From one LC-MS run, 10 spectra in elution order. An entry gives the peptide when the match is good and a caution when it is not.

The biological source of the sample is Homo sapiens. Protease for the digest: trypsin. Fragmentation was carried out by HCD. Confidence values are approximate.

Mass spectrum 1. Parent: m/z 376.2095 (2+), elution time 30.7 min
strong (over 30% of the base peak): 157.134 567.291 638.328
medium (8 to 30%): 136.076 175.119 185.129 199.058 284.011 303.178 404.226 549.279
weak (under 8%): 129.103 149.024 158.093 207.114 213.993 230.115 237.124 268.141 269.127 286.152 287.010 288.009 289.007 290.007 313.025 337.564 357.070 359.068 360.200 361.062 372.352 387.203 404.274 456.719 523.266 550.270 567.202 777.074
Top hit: LAYTQR (near certain)
Theoretical neutral mass: 750.4024 Da
Backbone bonds with an ion: 5 of 5
Neutral mass: 750.404 Da
Assignments:
- 136.08: imm(Y)
- 157.13: a2+
- 158.09: y1-NH3+
- 175.12: y1+
- 185.13: b2+
- 230.12: int TQ
- 286.15: y2-NH3+
- 303.18: y2+
- 387.20: y3-NH3+
- 404.23: y3+
- 549.28: y4-H2O+
- 567.29: y4+
- 638.33: y5+

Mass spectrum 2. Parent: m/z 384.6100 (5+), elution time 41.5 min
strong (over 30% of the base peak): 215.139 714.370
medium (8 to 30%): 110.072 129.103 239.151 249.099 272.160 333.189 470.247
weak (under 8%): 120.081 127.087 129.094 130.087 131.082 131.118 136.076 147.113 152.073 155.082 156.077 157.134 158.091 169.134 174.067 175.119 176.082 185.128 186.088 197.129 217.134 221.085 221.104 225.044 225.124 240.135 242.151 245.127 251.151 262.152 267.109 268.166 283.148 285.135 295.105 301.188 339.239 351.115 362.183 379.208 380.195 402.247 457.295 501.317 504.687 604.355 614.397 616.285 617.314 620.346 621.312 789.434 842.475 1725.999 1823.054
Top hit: LQHLQGSALQ[Deamidated]KPFHASR (likely); alternatively LQHLQ[Deamidated]GSALQKPFHASR (long shot); alternatively LQHLQGSALQKPFHASR picked at isotope +1 (long shot)
Neutral mass: 1918.014 Da
Assignments (first sequence):
- 110.07: imm(H)
- 120.08: imm(F)
- 158.09: y1-NH3+
- 175.12: y1+
- 225.12: b2-NH3+
- 242.15: b2+
- 245.13: y2-NH3+
- 262.15: y2+
- 272.16: int SAL
- 333.19: y3+
- 362.18: b3-NH3+
- 379.21: b3+
- 470.25: y4+
- 617.31: y5+
- 620.35: b5+
- 714.37: y6+
- 842.48: y7+

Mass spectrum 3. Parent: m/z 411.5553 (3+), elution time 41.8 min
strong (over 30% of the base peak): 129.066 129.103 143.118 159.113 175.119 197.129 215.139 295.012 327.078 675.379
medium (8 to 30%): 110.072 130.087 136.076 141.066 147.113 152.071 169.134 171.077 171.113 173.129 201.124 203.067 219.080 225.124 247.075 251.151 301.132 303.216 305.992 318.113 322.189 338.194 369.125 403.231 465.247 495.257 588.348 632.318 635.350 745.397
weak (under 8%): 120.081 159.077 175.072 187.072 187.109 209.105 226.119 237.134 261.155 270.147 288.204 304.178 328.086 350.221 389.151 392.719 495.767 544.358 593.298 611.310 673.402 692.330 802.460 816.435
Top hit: EIN[Deamidated]SLSGKLDR (near certain)
Theoretical neutral mass: 1231.6408 Da
Backbone bonds with an ion: 5 of 10
Neutral mass: 1231.644 Da
Assignments:
- 175.12: y1+
- 215.14: a2+
- 225.12: b2-H2O+
- 338.19: y6++
- 403.23: y3+
- 495.77: y9++
- 588.35: y5+
- 675.38: y6+

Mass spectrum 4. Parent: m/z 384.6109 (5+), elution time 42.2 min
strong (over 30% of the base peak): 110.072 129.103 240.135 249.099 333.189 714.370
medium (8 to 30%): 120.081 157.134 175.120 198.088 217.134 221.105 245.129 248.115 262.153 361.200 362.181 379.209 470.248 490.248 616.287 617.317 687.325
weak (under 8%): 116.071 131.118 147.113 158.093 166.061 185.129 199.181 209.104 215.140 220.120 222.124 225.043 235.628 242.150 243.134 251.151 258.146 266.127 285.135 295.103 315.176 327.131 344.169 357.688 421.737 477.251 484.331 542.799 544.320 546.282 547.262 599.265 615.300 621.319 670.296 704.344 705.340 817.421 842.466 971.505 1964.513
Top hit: LQHLQGSALQ[Deamidated]KPFHASR (near certain)
Theoretical neutral mass: 1918.0173 Da
Backbone bonds with an ion: 11 of 16
Neutral mass: 1918.018 Da
Assignments:
- 110.07: imm(H)
- 120.08: imm(F)
- 157.13: int AL-CO
- 158.09: y1-NH3+
- 175.12: y1+
- 185.13: int AL
- 209.10: int HA
- 215.14: int LQ[Deamidated]-CO
- 235.63: y4++
- 242.15: b2+
- 243.13: int LQ[Deamidated]
- 245.13: y2-NH3+
- 251.15: int HL
- 258.15: int Q[Deamidated]K
- 262.15: y2+
- 266.13: int QH
- 285.14: int FH
- 315.18: y3-H2O+
- 333.19: y3+
- 357.69: y6++
- 361.20: b3-H2O+
- 362.18: b3-NH3+
- 379.21: b3+
- 421.74: y7++
- 470.25: y4+
- 477.25: y8-H2O++
- 542.80: y9++
- 617.32: y5+
- 714.37: y6+
- 842.47: y7+
- 971.51: y8+

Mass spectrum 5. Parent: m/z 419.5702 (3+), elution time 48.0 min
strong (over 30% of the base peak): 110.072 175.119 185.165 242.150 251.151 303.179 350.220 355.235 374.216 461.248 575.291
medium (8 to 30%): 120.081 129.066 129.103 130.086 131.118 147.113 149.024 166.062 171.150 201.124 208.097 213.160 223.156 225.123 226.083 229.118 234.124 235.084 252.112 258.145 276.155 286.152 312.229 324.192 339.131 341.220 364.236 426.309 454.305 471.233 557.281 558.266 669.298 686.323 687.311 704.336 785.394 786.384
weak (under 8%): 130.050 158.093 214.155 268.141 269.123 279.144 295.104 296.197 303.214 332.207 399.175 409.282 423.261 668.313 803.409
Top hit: LQLVVENSAQR (near certain)
Theoretical neutral mass: 1255.6884 Da
Backbone bonds with an ion: 9 of 10
Neutral mass: 1255.689 Da
Assignments:
- 158.09: y1-NH3+
- 175.12: y1+
- 185.17: int LV-CO
- 201.12: int VE-CO
- 213.16: int LV
- 214.16: a2+
- 225.12: b2-NH3+
- 229.12: int VE
- 242.15: b2+
- 279.14: y5-H2O++
- 286.15: y2-NH3+
- 303.18: y2+
- 312.23: int LVV
- 341.22: int QLV
- 355.24: b3+
- 374.22: y3+
- 426.31: a4+
- 454.31: b4+
- 461.25: y4+
- 557.28: y5-H2O+
- 558.27: y5-NH3+
- 575.29: y5+
- 686.32: y6-H2O+
- 687.31: y6-NH3+
- 704.34: y6+
- 785.39: y7-H2O+
- 786.38: y7-NH3+
- 803.41: y7+

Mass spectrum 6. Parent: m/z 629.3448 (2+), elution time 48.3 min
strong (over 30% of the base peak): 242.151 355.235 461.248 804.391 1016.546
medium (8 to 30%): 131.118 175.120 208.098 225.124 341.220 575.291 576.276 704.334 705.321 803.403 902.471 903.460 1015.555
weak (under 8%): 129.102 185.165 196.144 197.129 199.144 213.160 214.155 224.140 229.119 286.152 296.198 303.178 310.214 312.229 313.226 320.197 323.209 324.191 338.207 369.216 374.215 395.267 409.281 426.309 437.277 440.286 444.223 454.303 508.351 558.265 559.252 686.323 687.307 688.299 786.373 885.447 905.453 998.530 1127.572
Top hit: LQLVVEN[Deamidated]SAQR (near certain)
Theoretical neutral mass: 1256.6725 Da
Backbone bonds with an ion: 9 of 10
Neutral mass: 1256.675 Da
Assignments:
- 175.12: y1+
- 185.17: int LV-CO
- 199.14: int VV
- 213.16: int LV
- 214.16: a2+
- 224.14: b2-H2O+
- 225.12: b2-NH3+
- 229.12: int VE
- 242.15: b2+
- 286.15: y2-NH3+
- 303.18: y2+
- 312.23: int LVV
- 338.21: b3-NH3+
- 341.22: int QLV
- 355.24: b3+
- 374.22: y3+
- 426.31: a4+
- 437.28: b4-NH3+
- 440.29: int QLVV
- 444.22: y4-NH3+
- 454.30: b4+
- 461.25: y4+
- 558.27: y5-H2O+
- 559.25: y5-NH3+
- 576.28: y5+
- 687.31: y6-H2O+
- 688.30: y6-NH3+
- 705.32: y6+
- 786.37: y7-H2O+
- 804.39: y7+
- 885.45: y8-H2O+
- 903.46: y8+
- 998.53: y9-H2O+
- 1016.55: y9+
- 1127.57: y10-NH3+

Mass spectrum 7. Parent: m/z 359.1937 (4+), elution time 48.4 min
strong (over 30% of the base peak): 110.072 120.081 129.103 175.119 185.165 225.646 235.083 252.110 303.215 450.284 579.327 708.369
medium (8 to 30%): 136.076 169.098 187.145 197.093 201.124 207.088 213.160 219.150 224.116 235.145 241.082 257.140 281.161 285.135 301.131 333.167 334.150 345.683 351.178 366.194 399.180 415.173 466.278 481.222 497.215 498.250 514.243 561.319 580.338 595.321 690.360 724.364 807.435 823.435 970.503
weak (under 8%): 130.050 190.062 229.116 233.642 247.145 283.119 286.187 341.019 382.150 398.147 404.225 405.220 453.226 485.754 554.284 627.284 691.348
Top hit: [Carbamyl]-LVSHFVEEFKR (near certain)
Theoretical neutral mass: 1432.7463 Da
Backbone bonds with an ion: 6 of 10
Neutral mass: 1432.746 Da
Assignments:
- 110.07: imm(H)
- 120.08: imm(F)
- 129.10: a1+
- 175.12: y1+
- 219.15: int FV-CO
- 225.65: y3++
- 247.15: int FV
- 257.14: int HF-CO
- 281.16: y4-H2O++
- 285.14: int HF
- 286.19: y2-NH3+
- 303.22: y2+
- 345.68: y5-H2O++
- 404.23: y6++
- 450.28: y3+
- 561.32: y4-H2O+
- 579.33: y4+
- 690.36: y5-H2O+
- 691.35: y5-NH3+
- 708.37: y5+
- 807.44: y6+

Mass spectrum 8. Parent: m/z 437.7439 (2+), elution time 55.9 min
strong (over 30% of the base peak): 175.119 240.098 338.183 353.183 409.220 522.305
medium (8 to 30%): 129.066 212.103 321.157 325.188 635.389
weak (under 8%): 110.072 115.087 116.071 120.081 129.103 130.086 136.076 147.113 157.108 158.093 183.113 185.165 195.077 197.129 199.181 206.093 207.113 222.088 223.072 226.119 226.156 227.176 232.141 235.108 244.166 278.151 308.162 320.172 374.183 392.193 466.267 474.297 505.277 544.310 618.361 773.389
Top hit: [Gln->pyro-Glu]-QQLLAYR (near certain)
Theoretical neutral mass: 873.4709 Da
Backbone bonds with an ion: 5 of 6
Neutral mass: 873.473 Da
Assignments:
- 136.08: imm(Y)
- 157.11: y1-H2O+
- 158.09: y1-NH3+
- 175.12: y1+
- 199.18: int LL-CO
- 207.11: int AY-CO
- 212.10: a2+
- 222.09: b2-H2O+
- 223.07: b2-NH3+
- 227.18: int LL
- 235.11: int AY
- 240.10: b2+
- 320.17: y2-H2O+
- 321.16: y2-NH3+
- 325.19: a3+
- 338.18: y2+
- 353.18: b3+
- 392.19: y3-NH3+
- 409.22: y3+
- 466.27: b4+
- 505.28: y4-NH3+
- 522.31: y4+
- 618.36: y5-NH3+
- 635.39: y5+

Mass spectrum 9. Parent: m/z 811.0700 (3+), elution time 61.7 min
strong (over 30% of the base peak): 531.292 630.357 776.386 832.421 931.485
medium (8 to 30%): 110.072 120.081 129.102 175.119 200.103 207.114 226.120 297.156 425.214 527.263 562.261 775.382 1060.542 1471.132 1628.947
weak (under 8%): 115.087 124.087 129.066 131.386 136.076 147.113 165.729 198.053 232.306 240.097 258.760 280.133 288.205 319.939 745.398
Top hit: FTFHLEPQAQATQ[Deamidated]VSDVPATSR (toss-up); alternatively FTFHLEPQAQ[Deamidated]ATQVSDVPATSR (long shot); alternatively FTFHLEPQ[Deamidated]AQATQVSDVPATSR (long shot); alternatively FTFHLEPQAQATQVSDVPATSR picked at isotope +1 (long shot)
Neutral mass: 2430.188 Da
Assignments (first sequence):
- 110.07: imm(H)
- 120.08: imm(F)
- 175.12: y1+
- 200.10: int QA
- 226.12: int PQ
- 297.16: int PQA
- 425.21: int PQAQ
- 527.26: b9-H2O++
- 531.29: y5+
- 630.36: y6+
- 745.40: y7+
- 775.38: b6+
- 832.42: y8+
- 931.49: y9+
- 1060.54: y10+

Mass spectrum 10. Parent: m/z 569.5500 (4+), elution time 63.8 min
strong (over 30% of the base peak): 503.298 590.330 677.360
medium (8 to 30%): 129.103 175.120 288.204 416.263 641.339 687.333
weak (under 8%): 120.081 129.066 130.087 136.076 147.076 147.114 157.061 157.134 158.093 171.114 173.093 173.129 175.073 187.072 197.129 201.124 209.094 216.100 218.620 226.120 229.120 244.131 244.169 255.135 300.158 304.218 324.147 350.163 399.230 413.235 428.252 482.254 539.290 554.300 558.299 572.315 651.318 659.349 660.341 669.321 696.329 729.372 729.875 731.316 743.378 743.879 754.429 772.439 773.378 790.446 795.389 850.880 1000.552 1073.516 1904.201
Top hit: VDKGSAEEEKIDALLSSSQIR (near certain)
Theoretical neutral mass: 2274.1703 Da
Backbone bonds with an ion: 11 of 20
Neutral mass: 2274.171 Da
Assignments:
- 147.08: int SS-CO
- 157.06: int SS-H2O
- 158.09: y1-NH3+
- 173.13: int LS-CO
- 175.07: int SS
- 175.12: y1+
- 187.07: int DA
- 201.12: int LS
- 216.10: int SQ
- 229.12: int ID
- 244.13: b5++
- 288.20: y2+
- 300.16: int IDA
- 416.26: y3+
- 428.25: int KIDA
- 503.30: y4+
- 572.32: y5-H2O+
- 590.33: y5+
- 651.32: b12++
- 659.35: y6-H2O+
- 660.34: y6-NH3+
- 669.32: b7-H2O+
- 677.36: y6+
- 687.33: b7+
- 743.38: b14++
- 743.88: b14++ isotope
- 772.44: y7-H2O+
- 790.45: y7+
- 1073.52: b10+